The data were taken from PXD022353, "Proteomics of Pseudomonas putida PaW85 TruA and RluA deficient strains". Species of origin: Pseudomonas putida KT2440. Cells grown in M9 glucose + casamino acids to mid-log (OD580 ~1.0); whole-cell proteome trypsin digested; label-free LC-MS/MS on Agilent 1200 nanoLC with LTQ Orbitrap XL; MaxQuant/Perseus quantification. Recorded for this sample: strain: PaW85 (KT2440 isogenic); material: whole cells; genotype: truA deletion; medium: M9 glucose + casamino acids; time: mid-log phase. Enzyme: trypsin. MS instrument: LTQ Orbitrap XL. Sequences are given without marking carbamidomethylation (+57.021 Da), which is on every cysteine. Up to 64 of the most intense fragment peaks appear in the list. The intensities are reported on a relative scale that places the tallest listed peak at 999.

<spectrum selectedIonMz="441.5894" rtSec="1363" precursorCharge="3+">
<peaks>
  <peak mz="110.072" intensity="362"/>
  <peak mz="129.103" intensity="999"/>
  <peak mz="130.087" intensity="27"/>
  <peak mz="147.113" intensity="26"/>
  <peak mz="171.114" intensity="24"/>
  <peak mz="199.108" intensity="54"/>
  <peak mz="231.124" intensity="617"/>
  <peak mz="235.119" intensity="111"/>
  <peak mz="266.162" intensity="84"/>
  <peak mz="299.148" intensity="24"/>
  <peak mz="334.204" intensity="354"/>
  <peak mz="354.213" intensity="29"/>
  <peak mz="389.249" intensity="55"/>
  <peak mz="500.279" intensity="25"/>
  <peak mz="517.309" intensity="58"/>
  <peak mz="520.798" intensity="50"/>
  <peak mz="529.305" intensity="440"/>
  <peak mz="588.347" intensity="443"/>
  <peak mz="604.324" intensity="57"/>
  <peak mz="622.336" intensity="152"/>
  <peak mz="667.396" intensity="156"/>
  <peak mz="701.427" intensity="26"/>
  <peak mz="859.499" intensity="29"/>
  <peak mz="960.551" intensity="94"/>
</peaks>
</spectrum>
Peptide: KHPTGTIAQNKK
Match probability: 0.99
Bonds covered: 8 of 11 | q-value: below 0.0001 | Protein: SsrA-binding protein (smpB, Q88DT6) | Position in protein: 6-17 | Species: Pseudomonas putida | Neutral mass: 1321.746 Da | Stretches of unproven order: K1-H2, G5-T6, N10-K11
Matched peaks: 110.072 imm. H | 129.103 y(1)-H2O | 130.087 y(1)-NH3 | 147.113 y(1) | 171.114 internal PT-CO | 199.108 internal PT | 235.119 internal HP | 266.162 b(2) | 389.249 y(3) | 500.279 y(4)-NH3 | 517.309 y(4) | 520.798 y(10)-NH3++ | 529.305 y(10)++ | 588.347 y(5) | 604.324 b(6)-H2O | 622.336 b(6) | 701.427 y(6) | 859.499 y(8) | 960.551 y(9)